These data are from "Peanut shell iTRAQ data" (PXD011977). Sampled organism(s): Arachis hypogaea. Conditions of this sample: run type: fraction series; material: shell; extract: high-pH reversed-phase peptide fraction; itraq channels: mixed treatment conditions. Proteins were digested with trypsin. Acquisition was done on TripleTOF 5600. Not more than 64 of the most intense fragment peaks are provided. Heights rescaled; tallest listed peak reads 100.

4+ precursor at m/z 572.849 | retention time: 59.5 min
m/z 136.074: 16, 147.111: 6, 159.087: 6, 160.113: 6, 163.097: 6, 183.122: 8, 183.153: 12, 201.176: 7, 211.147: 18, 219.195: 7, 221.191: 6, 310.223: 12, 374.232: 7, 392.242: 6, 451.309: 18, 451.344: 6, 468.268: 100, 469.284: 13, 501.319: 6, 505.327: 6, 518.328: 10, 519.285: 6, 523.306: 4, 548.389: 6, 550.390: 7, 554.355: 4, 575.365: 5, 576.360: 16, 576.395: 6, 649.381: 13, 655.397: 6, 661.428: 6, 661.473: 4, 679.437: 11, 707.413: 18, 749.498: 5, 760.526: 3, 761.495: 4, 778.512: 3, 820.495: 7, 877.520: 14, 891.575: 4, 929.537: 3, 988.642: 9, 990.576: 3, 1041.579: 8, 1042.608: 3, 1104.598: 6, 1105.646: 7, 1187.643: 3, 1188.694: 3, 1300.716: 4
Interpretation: (+304.21)-SLAMIGYFIPLVEVK(+304.21) 99%
Calculated monoisotopic mass: 2287.3475 Da
Intensity explained: 27%
Cleavages seen: 12 of 14
Neutral mass: 2287.367 Da
Residues whose order the peaks leave open: Y7-F8, V14-K15
Fragment ions: 136.07 immonium Y | 392.24 b1 | 505.33 b2 | 550.39 y2 | 576.36 b3 | 661.43 y3-H2O | 679.44 y3 | 707.41 b4 | 778.51 y4 | 820.50 b5 | 877.52 b6 | 891.58 y5 | 988.64 y6 | 1187.64 b8 | 1300.72 b9